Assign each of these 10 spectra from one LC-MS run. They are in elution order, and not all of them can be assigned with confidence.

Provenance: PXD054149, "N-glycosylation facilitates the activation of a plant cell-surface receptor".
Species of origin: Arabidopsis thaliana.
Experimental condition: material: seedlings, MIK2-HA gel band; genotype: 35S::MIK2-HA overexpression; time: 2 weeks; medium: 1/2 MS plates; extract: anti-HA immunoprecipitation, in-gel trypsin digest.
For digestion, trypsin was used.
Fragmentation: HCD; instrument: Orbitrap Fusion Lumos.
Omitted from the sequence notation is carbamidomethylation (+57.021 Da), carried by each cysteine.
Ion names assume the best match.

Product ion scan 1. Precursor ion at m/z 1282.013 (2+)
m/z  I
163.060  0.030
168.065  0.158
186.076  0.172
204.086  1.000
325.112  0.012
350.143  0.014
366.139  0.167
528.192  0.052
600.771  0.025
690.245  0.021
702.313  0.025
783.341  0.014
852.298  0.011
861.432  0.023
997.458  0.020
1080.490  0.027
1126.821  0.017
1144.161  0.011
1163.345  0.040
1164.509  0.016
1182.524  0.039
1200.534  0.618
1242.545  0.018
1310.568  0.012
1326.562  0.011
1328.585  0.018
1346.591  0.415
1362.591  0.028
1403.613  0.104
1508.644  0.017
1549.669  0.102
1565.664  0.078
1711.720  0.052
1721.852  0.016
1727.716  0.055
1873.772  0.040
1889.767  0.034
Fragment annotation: no ion series assigned
Suggested sequence: unknown

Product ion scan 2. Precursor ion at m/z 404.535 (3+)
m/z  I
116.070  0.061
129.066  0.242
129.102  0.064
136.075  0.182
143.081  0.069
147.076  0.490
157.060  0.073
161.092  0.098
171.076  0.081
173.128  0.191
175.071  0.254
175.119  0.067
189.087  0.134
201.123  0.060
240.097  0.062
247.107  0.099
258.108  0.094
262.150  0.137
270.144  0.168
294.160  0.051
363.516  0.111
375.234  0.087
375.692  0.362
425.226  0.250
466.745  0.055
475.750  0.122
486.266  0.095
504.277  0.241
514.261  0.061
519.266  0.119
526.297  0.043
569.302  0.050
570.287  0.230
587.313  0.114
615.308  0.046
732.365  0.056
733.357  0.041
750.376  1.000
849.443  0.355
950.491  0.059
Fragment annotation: no ion series assigned
Suggested sequence: none found

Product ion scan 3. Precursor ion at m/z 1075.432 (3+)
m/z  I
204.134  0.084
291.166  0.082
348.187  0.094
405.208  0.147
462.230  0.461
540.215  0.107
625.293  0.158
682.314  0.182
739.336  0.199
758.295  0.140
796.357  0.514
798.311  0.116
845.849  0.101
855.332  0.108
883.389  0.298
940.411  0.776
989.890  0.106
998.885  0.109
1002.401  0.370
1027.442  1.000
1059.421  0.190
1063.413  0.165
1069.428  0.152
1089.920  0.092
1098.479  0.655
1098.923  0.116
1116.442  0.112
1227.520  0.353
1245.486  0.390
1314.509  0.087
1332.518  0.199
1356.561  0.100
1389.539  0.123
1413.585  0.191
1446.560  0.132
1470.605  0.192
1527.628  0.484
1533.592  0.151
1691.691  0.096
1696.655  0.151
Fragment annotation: no ion series assigned
Suggested sequence: unknown
Some peaks fit a peptide that may have been co-isolated: GGSGGSHGGGSGFGGESGGSYGGGEEASGSGGGYGGGSGK [z=3] - y(2) at 204.13, y(3) at 291.17, y(4) at 348.19, y(5) at 405.21, y(6) at 462.23, b(7) at 540.22, y(7) at 625.29, y(8) at 682.31, y(9) at 739.34, y(10) at 796.36, b(11) at 798.31, b(12) at 855.33, y(11) at 883.39, y(12) at 940.41, b(13) at 1002.40, y(13) at 1027.44, b(14) at 1059.42, y(14) at 1098.48, b(15) at 1116.44, y(15) at 1227.52, b(16) at 1245.49, b(17) at 1332.52, y(16) at 1356.56, b(18) at 1389.54, y(17) at 1413.59, b(19) at 1446.56, y(18) at 1470.61, y(19) at 1527.63, b(20) at 1533.59, b(21) at 1696.66

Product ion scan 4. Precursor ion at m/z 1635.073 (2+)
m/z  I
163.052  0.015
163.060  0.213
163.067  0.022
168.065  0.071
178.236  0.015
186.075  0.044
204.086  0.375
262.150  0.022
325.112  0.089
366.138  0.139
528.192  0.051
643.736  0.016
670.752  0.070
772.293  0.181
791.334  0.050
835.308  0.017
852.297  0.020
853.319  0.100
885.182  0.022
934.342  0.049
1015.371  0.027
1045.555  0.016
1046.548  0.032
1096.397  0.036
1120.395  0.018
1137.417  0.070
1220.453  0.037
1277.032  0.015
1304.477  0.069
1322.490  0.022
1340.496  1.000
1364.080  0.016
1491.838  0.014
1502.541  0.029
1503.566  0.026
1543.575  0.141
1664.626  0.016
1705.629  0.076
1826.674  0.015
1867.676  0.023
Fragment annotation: no ion series assigned
Suggested sequence: unidentified

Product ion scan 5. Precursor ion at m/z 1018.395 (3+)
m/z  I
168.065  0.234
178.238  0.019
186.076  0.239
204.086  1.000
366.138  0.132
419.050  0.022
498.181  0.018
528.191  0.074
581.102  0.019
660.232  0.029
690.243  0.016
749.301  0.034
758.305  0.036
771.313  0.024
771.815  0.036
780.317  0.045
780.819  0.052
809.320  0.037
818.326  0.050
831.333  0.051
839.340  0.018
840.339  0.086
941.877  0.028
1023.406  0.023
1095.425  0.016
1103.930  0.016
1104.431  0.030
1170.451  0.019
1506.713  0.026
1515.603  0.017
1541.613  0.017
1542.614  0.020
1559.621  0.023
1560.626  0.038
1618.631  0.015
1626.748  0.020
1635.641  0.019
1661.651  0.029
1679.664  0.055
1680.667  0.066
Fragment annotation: no ion series assigned
Suggested sequence: unassigned

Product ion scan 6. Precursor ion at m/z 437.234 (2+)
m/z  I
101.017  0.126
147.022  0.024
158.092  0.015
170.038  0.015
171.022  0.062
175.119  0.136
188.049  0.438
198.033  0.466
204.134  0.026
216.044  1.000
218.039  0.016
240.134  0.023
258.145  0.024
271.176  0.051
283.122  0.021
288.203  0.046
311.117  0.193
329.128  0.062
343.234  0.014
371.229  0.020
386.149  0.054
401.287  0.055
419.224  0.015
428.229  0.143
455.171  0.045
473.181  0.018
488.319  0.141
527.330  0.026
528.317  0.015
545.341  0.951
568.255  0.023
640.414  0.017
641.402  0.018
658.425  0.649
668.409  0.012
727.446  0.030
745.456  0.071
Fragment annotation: no ion series assigned
Suggested sequence: unidentified

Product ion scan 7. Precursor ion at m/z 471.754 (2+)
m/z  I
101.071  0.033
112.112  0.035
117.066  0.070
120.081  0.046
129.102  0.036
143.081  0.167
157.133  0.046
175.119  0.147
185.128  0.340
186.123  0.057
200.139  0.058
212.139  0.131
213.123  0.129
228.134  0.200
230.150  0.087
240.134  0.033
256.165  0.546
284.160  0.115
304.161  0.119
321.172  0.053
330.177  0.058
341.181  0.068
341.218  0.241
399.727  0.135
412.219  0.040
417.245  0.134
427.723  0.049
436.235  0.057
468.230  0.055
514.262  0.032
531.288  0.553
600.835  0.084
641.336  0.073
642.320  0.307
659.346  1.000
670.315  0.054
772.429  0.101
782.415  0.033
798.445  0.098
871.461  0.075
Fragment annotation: y(1) +R at 175.12, y(2) +E at 304.16, y(3) +L at 417.25, y(4) +N at 531.29, b(4) at 412.22, y(4)-NH3 at 514.26, a(1) at 101.07
Suggested sequence: QSPVNLER (moderate)

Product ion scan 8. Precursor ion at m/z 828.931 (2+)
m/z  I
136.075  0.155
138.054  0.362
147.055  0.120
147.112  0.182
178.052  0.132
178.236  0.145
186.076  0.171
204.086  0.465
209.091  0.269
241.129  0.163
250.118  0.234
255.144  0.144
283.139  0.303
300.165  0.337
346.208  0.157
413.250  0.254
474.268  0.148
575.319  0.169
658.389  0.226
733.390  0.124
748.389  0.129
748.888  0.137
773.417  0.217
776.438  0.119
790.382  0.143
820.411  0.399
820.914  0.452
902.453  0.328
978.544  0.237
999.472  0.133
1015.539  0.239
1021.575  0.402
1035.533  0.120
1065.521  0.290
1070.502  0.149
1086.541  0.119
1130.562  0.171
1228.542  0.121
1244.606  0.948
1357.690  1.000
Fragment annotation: no ion series assigned
Suggested sequence: none found

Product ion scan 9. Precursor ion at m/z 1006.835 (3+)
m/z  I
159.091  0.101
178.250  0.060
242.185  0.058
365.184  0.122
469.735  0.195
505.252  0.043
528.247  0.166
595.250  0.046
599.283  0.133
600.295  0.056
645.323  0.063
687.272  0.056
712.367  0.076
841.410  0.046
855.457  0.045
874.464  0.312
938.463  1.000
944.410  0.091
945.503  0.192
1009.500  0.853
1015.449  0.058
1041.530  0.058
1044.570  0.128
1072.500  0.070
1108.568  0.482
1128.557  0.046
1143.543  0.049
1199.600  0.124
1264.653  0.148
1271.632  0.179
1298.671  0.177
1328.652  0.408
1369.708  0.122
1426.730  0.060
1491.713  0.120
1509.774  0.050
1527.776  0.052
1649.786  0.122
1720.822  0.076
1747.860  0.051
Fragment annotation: y(3) +AM(+15.99)K at 365.18, y(4) +Y at 528.25, y(5) +A at 599.28, y(6) +L at 712.37, y(7) +E at 841.41, y(8) +P at 938.46, y(8)^2+ at 469.74, y(9) +A at 1009.50, y(9)^2+ at 505.25, y(10) +V at 1108.57, y(11) +Y at 1271.63, y(12) +G at 1328.65, y(13) +Y at 1491.71, y(15) +GT at 1649.79, y(16) +A at 1720.82, b(8) at 855.46, b(9) +W at 1041.53, b(10) +S at 1128.56, b(11) +A at 1199.60, b(12) +V at 1298.67, b(13) +A at 1369.71, b(14) +G at 1426.73, b(15) +T at 1527.78, b(17) +YG at 1747.86, y(8)-CH4SO at 874.46, y(9)-CH4SO at 945.50, y(10)-CH4SO at 1044.57, y(12)-CH4SO at 1264.65, b(15)-H2O at 1509.77, internal LK at 242.19, internal PELAYA at 645.32, internal PDSSNW at 687.27, immonium W at 159.09
Suggested sequence: LLKPDSSNWSAVAGTYGYVAPELAYAM(+15.99)K (very high)
Formula: C138H208N32O42S
Calculated mass: 3017.4845 Da
Order not shown by the fragments: L1-N8, A26-K28

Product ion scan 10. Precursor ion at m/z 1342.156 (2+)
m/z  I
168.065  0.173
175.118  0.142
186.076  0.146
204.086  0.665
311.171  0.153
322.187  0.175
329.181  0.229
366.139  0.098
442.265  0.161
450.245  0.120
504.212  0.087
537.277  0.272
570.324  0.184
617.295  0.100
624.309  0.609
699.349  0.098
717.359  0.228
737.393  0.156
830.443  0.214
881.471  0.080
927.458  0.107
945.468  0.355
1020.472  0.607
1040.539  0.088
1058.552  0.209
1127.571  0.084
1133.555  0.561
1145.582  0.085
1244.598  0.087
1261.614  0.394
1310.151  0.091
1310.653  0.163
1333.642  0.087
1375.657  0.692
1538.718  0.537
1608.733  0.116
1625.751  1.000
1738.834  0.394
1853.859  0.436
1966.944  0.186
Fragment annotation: no ion series assigned
Suggested sequence: none found